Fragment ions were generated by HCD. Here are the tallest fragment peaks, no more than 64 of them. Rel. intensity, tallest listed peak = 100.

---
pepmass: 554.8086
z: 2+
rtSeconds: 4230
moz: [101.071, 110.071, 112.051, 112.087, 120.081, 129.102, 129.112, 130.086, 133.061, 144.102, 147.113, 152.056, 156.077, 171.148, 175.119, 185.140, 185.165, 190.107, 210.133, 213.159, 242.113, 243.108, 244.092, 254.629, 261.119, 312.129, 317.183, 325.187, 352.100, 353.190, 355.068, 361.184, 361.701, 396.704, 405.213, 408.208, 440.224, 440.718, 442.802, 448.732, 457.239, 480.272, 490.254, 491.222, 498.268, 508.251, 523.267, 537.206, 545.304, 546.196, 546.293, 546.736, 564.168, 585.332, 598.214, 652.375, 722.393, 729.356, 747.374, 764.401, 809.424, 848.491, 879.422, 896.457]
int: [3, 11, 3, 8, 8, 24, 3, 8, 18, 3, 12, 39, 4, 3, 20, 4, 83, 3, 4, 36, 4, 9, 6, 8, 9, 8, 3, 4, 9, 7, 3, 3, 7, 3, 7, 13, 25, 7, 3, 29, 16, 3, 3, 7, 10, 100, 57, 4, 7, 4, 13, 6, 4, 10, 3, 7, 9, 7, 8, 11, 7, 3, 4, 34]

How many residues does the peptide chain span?
10 residues long.

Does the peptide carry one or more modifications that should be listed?
No, none to report.

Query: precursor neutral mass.
1107.603 Da, calculated as (m/z − 1.00728) × 2.

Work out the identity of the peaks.
  101.071 imm Q
  110.071 imm H
  133.061 y1
  185.165 a2
  213.159 b2
  243.108 y2-18
  244.092 y2-17
  261.119 y2
  312.129 int SSH
  325.187 int PVQ
  353.190 y6-17(2+)
  361.701 y6(2+)
  396.704 y7-17(2+)
  405.213 y7(2+)
  440.224 y8-17(2+)
  448.732 y8(2+)
  457.239 y4
  480.272 b9-17(2+)
  498.268 y9(2+)
  546.293 precursor-17(2+)
  585.332 y5
  652.375 b6
  722.393 y6
  809.424 y7
  848.491 b8
  879.422 y8-17
  896.457 y8

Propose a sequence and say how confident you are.
- LVSSHKPVQN - very strong

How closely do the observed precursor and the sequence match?
The mass error is -0.9 ppm, as the calculated m/z is 554.8091.